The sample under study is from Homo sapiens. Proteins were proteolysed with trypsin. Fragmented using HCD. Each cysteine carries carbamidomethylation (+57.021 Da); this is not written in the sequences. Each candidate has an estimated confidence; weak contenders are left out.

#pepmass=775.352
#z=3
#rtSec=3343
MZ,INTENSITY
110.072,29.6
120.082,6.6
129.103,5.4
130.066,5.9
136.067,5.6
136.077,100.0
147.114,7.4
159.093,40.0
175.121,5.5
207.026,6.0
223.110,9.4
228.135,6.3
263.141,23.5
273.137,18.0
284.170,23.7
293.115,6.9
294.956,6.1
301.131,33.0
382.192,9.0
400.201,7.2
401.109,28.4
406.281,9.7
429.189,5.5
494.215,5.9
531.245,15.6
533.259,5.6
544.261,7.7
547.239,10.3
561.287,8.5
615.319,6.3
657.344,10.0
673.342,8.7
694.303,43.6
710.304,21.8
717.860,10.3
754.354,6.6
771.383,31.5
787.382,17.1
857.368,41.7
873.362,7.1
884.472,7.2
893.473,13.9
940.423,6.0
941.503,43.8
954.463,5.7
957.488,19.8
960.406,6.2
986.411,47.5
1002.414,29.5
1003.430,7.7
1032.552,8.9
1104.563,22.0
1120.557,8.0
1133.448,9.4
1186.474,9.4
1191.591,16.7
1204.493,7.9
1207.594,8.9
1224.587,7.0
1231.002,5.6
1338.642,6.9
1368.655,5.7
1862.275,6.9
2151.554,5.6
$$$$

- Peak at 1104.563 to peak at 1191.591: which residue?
  The separation is 87.028, consistent with serine (S) at residue mass 87.032.

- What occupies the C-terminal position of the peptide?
  Residue: lysine (K).

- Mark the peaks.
  147.114 [y1 +K] | 284.170 [y2 +H] | 544.261 [y4 +EM] | 657.344 [y5 +I] | 771.383 [y6 +N] | 884.472 [y7 +L] | 941.503 [y8 +G] | 1104.563 [y9 +Y] | 1191.591 [y10 +S] | 1338.642 [y11 +M[+15.9949]] | 301.131 [b2 +HY] | 400.201 [b3 +V] | 531.245 [b4 +M] | 694.303 [b5 +Y] | 857.368 [b6 +Y] | 429.189 [b6++] | 986.411 [b7 +E] | 1133.448 [b8 +M[+15.9949]] | 129.103 [y1-H2O] | 754.354 [y6-NH3] | 382.192 [b3-H2O] | 273.137 [a2] | 228.135 [int(LN)] | 263.141 [int(YV)] | 293.115 [int(YE)] | 110.072 [immonium H] | 136.077 [immonium Y]

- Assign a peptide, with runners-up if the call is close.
  HYVMYYEM[+15.9949]SYGLNIEMHK - fairly high; HYVM[+15.9949]YYEMSYGLNIEMHK - very low

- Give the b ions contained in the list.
  b2, b3, b4, b5, b6, b7 and b8.

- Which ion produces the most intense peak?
  You are looking at immonium Y at m/z 136.077, which corresponds to the immonium ion of tyrosine.

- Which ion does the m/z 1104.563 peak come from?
  m/z 1104.563, ion y9, the last 9 residues (YGLNIEMHK), charge 1+.

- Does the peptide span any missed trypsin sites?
  The peptide contains none.